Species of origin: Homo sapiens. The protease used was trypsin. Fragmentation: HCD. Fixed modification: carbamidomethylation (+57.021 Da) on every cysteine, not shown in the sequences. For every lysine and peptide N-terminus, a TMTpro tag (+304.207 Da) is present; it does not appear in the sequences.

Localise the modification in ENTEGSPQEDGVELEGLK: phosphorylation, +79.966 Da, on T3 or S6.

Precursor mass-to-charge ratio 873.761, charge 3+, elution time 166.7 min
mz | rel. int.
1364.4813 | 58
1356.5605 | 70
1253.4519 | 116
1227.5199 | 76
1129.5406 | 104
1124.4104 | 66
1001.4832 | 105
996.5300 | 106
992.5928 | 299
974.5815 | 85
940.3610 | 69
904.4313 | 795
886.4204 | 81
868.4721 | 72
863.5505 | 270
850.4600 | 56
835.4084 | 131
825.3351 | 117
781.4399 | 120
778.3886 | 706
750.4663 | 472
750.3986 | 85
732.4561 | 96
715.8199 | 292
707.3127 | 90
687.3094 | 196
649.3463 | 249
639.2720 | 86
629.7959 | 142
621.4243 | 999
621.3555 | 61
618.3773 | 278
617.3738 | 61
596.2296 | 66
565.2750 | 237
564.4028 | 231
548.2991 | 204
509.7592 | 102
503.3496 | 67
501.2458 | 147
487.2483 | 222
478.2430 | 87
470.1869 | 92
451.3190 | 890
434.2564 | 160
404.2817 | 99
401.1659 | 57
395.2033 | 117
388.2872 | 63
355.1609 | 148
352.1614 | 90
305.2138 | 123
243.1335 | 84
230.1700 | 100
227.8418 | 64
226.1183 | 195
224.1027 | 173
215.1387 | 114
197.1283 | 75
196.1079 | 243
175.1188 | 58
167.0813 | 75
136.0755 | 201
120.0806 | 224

Fits S6, not T3: b3+ at 649.3463, b4+ at 778.3886 and b5+ at 835.4084. S6 bears the modification, and the peptide is ENTEGS[+79.9663]PQEDGVELEGLK.

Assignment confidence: 0.99
Peak identities:
- 215.1387: EL-CO internal
- 226.1183: PQ internal
- 243.1335: EL internal
- 305.2138: whole tag
- 355.1609: PQE internal
- 401.1659: EDGV internal
- 434.2564: b1+
- 451.3190: y1+
- 470.1869: PQED internal
- 548.2991: b2+
- 564.4028: y2+
- 621.3555: a3+
- 621.4243: y3+
- 649.3463: b3+
- 732.4561: y4-H2O+
- 750.3986: a4+
- 750.4663: y4+
- 778.3886: b4+
- 835.4084: b5+
- 863.5505: y5+
- 904.4313: b6-H3PO4+
- 974.5815: y6-H2O+
- 992.5928: y6+
- 1001.4832: b7-H3PO4+
- 1129.5406: b8-H3PO4+
- 1227.5199: b8+
- 1356.5605: b9+